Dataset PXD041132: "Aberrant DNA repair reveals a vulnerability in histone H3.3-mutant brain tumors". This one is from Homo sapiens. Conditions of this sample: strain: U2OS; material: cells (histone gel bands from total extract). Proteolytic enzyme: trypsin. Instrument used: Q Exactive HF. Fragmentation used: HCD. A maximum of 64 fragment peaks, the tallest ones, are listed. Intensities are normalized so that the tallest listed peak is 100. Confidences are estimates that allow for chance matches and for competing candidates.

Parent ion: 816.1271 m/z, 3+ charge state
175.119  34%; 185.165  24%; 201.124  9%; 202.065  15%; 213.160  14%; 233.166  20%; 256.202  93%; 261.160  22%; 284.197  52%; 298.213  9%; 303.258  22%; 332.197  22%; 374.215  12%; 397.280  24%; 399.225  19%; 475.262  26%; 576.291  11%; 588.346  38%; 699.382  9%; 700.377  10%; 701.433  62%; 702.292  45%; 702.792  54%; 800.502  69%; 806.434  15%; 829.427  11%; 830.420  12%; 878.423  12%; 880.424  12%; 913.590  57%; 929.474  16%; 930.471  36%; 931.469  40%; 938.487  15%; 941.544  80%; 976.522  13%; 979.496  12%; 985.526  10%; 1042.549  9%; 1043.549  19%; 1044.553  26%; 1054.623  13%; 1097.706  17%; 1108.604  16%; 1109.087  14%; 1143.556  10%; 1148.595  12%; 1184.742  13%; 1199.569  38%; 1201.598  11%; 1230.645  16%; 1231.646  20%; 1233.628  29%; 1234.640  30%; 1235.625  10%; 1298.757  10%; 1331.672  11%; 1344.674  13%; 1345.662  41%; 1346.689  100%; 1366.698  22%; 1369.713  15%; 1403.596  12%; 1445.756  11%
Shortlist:
* IVSGKDYNVTANSK(prop)LVIITAGAR (confidence 90%)
Calculated mass: 2445.3591 Da
Mass error: +0.1 ppm
Share of listed intensity explained: 29%
Bonds covered: 12 of 22
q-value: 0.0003
Protein's organism: Homo sapiens
Residues the ladder does not order: I1-V2, S3-V9, T10-A11, A20-A22
Annotation:
y1: 175.119
a2: 185.165
b2: 213.160
y4: 374.215
internal K(prop)LV: 397.280
y5: 475.262
y6: 588.346
y7: 701.433
y8: 800.502
y9: 913.590
b9: 976.522
y10: 1097.706
y21-H2O++: 1108.604
y21-NH3++: 1109.087
b11: 1148.595
y11: 1184.742
b13-H2O: 1331.672